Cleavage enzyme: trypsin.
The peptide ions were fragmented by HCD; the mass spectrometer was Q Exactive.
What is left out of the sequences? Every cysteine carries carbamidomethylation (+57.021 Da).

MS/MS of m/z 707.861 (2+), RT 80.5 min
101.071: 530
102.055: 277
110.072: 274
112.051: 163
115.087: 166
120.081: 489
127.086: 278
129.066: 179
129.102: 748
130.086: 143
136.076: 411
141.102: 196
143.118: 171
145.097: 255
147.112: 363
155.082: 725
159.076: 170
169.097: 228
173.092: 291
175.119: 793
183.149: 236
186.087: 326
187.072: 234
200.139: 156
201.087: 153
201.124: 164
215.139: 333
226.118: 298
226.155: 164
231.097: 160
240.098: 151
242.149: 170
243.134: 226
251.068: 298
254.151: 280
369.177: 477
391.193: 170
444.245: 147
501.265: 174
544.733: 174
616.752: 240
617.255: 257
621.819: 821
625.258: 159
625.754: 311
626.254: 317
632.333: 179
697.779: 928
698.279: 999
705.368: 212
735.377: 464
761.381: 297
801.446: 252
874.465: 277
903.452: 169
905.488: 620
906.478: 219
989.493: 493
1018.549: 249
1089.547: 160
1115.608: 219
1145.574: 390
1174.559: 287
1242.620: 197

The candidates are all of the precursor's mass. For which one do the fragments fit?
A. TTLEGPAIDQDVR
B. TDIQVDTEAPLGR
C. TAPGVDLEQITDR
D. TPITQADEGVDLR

C
Match counts for b and y ions: 1 for A, 1 for B, 10 for C and 1 for D.

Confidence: firm
Fragment annotation: 101.071 (Imm-Q); 102.055 (Imm-E); 145.097 (a(2)); 155.082 (b(2)-H2O); 173.092 (b(2)); 175.119 (y(1)); 226.118 (int APG); 242.149 (a(3)); 254.151 (int PGV); 369.177 (int PGVD); 391.193 (y(3)); 621.819 (y(11)++); 632.333 (y(5)); 761.381 (y(6)); 874.465 (y(7)); 989.493 (y(8)); 1145.574 (y(10)); 1242.620 (y(11))